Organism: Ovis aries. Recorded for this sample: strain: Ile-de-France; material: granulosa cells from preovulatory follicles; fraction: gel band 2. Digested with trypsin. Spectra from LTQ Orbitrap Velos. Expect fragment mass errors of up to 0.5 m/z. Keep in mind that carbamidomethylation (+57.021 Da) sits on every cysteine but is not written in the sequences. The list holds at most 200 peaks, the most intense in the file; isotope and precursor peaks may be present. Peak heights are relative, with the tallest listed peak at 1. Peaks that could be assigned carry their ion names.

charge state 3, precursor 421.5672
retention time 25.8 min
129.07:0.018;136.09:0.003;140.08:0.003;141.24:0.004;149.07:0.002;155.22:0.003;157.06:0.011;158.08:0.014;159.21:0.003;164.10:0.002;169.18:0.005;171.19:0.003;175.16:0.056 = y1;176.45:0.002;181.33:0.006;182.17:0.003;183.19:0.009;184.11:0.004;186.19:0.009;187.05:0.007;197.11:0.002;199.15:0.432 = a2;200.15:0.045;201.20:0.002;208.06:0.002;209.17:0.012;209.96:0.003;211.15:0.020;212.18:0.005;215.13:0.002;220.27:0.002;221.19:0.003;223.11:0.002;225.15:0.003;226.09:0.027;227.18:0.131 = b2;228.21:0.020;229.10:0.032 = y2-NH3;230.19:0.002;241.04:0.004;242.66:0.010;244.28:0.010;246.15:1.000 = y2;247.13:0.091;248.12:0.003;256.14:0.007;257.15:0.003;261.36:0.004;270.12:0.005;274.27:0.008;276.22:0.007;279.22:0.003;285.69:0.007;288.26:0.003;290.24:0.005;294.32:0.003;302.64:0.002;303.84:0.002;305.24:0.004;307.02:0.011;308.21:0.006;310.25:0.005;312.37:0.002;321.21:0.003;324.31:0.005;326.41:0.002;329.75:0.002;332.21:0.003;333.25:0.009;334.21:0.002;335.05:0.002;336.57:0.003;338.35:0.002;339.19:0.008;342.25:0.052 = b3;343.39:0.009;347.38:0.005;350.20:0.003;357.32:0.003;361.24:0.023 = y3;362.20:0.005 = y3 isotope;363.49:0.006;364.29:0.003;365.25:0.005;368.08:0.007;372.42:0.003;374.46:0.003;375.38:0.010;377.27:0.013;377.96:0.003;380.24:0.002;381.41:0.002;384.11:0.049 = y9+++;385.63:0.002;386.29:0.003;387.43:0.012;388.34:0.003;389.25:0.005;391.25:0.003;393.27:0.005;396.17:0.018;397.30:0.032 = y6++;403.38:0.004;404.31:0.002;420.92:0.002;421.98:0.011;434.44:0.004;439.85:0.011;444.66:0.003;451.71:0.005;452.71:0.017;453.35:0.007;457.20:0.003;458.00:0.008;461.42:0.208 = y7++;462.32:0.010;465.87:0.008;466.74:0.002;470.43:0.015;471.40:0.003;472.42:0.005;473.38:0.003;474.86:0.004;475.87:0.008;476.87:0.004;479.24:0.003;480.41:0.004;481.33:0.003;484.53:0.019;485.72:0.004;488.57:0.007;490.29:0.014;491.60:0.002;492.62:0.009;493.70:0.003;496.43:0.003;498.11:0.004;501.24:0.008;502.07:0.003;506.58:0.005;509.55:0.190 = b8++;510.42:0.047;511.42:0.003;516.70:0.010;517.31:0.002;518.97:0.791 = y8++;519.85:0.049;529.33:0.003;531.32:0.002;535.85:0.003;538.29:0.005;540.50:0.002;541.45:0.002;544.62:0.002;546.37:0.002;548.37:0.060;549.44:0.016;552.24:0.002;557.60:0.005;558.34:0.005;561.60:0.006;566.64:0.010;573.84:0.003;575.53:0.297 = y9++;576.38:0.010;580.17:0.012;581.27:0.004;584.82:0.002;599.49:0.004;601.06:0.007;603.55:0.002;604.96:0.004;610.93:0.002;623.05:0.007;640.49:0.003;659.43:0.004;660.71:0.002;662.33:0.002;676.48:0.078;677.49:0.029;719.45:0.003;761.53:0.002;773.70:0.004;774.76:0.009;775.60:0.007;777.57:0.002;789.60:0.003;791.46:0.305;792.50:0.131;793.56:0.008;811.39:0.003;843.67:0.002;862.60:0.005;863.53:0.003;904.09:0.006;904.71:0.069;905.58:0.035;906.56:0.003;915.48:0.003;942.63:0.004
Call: LLDKFREDAR 99%
Mods: none; Molecular formula: C55H91N17O17; Calculated monoisotopic mass: 1261.6779 Da; Error: +1.5 ppm; Intensity explained: 64%; Backbone bonds with an ion: 7 of 9; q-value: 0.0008; Observed mass: 1261.680 Da